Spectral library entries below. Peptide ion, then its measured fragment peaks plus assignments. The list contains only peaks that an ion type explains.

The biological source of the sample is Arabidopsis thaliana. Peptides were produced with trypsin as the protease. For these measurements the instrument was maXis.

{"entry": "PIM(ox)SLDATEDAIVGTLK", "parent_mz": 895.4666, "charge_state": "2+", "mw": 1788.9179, "ions": {"358.179": [699, "b3"], "418.264": [547, "y4"], "445.213": [314, "b4"], "517.333": [529, "y5"], "530.300": [224, "a5"], "540.282": [526, "b5-H2O"], "558.296": [438, "b5"], "630.419": [212, "y6"], "673.323": [518, "b6"], "701.453": [216, "y7"], "744.360": [374, "b7"], "790.395": [303, "y15²⁺"], "816.486": [262, "y8"], "845.411": [293, "b8"], "863.463": [661, "p-CH4SO²⁺"], "886.461": [864, "p-H2O²⁺"], "945.527": [377, "y9"], "956.434": [224, "b9-H2O"], "1046.575": [681, "y10"], "1117.612": [362, "y11"], "1160.515": [162, "b11"], "1232.643": [1000, "y12"], "1273.600": [342, "b12"], "1372.664": [164, "b13"], "1432.753": [831, "y14"], "1579.783": [269, "y15"]}}
Assignment confidence: very high

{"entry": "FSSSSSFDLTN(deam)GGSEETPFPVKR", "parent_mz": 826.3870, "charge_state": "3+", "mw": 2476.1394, "ions": {"304.126": [405, "b3-H2O"], "331.125": [226, "int. TN(deam)GG"], "391.162": [299, "b4-H2O"], "409.172": [199, "b4"], "499.336": [194, "y4"], "652.336": [682, "y12²⁺"], "709.856": [184, "y13²⁺"], "743.457": [372, "y6"], "760.376": [383, "y14²⁺"], "816.912": [373, "y15²⁺"], "874.426": [191, "y16²⁺"], "947.969": [277, "y17²⁺"], "1034.994": [1000, "y19²⁺"], "1078.510": [673, "y20²⁺"], "1122.019": [484, "y21²⁺"]}}
Assignment confidence: very high